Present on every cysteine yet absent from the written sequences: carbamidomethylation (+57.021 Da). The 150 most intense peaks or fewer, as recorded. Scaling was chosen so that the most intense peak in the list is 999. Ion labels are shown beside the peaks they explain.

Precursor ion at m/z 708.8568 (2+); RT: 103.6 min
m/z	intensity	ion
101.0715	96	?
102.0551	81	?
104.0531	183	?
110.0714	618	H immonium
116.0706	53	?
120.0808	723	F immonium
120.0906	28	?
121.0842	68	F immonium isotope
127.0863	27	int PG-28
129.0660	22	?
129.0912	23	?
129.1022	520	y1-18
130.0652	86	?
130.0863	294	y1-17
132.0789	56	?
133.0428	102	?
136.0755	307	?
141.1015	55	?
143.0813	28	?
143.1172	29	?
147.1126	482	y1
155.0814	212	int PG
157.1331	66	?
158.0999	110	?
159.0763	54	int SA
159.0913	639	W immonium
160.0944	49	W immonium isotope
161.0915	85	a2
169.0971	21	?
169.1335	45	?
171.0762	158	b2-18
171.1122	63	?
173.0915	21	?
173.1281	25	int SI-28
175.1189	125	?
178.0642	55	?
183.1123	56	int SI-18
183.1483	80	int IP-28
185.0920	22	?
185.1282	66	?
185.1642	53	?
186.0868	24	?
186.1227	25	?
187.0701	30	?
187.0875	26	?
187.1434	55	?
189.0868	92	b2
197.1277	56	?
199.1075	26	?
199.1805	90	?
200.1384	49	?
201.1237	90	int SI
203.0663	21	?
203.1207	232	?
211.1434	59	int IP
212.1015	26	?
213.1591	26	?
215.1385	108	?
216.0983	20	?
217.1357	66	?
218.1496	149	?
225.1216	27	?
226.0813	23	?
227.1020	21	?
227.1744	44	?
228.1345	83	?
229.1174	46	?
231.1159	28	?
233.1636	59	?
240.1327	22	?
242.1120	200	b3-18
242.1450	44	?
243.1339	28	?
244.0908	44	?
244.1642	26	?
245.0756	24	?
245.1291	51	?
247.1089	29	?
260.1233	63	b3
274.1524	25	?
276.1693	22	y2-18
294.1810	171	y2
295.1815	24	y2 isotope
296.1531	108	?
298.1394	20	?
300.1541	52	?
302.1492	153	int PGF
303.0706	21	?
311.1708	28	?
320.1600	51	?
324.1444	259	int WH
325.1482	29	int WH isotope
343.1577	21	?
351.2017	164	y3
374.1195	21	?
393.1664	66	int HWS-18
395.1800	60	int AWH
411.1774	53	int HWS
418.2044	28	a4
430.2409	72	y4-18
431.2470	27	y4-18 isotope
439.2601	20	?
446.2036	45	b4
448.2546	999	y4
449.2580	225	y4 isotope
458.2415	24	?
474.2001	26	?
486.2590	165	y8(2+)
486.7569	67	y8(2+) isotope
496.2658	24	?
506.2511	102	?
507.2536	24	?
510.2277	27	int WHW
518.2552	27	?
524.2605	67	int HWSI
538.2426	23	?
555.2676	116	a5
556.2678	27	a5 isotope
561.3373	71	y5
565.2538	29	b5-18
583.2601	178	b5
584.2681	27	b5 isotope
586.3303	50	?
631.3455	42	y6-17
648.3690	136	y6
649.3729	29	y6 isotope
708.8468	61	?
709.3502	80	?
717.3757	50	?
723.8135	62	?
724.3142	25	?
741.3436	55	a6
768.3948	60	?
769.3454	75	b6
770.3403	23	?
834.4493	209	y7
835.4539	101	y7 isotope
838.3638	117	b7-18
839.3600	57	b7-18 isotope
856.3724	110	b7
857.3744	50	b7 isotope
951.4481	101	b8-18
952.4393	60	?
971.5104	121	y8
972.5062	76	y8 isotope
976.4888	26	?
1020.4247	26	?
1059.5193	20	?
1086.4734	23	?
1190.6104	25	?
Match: TSAWHWSIPGFK 99%
Matched intensity: 66%; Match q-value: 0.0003; Measured neutral mass: 1415.699 Da; Order taken from the database: T1-S2

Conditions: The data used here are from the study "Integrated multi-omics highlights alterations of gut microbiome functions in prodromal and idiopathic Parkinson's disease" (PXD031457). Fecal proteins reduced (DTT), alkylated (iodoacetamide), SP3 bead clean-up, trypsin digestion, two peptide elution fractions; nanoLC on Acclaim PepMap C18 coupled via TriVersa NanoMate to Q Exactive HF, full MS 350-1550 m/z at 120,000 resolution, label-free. Cleaved with trypsin. The measurements were made on Q Exactive HF.